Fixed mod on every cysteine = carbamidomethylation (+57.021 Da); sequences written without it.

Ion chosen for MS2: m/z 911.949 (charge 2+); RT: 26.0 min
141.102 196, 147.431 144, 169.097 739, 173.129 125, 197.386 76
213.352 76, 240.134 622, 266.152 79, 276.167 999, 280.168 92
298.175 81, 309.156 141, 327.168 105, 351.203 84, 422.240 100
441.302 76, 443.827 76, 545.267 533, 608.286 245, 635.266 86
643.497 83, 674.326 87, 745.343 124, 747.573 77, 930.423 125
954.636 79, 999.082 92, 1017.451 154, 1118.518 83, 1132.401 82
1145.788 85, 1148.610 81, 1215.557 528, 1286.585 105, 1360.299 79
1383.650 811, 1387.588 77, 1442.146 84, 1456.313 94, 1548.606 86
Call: SLPAAPAPTSGQAEPGDTR (prob. 0.99)
PTMs: none
Calculated monoisotopic mass: 1821.8857 Da
Share of listed intensity explained: 76%
Bond coverage: 10 of 18
Neutral mass: 1821.883 Da
Order taken from the database: S1-P3, G11-Q12, A13-E14, P15-D17, T18-R19
Ion assignments:
PA-CO internal: 141.102
PA internal: 169.097
a2: 173.129
PAA internal: 240.134
PAP internal: 266.152
y2: 276.167
b3-H2O: 280.168
b3: 298.175
b4-H2O: 351.203
b5-H2O: 422.240
y5: 545.267
y12^2: 608.286
y7: 745.343
y9: 930.423
y10: 1017.451
y11: 1118.518
y12: 1215.557
y13: 1286.585
y14: 1383.650

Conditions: Conditions of this sample: run type: standard. Ion dissociation was performed by HCD. Material: synthetic peptides.